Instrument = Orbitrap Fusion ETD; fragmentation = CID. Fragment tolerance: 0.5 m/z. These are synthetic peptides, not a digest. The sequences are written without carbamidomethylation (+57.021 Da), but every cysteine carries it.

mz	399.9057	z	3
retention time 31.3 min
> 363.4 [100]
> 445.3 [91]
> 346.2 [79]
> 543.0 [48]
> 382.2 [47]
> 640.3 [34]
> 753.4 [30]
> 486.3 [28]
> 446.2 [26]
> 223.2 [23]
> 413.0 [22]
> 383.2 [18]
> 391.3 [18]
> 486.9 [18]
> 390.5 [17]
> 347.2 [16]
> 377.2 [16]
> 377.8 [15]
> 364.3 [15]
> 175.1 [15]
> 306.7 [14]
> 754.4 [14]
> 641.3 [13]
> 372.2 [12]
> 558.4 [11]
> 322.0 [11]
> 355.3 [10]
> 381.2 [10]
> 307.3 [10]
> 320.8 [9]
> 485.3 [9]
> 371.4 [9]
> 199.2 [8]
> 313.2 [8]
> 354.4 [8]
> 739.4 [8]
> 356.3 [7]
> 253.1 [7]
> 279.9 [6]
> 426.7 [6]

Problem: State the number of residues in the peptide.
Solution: 10 amino acid residues.

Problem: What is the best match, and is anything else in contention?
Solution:
1. IIHEFLVAQK (99%)

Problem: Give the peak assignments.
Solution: 346.2 is y3; 445.3 is y4; 223.2 is y4^2+; 558.4 is y5; 279.9 is y5^2+; 486.3 is y8^2+; 543.0 is y9^2+; 640.3 is b5; 320.8 is b5^2+; 753.4 is b6; 377.2 is b6^2+; 426.7 is b7^2+; 199.2 is a2; 446.2 is y4 13C; 641.3 is b5 13C; 754.4 is b6 13C

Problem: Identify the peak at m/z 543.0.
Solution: At m/z 543.0 the ion is y9^2+, which denotes the last 9 residues (IHEFLVAQK), charge 2+.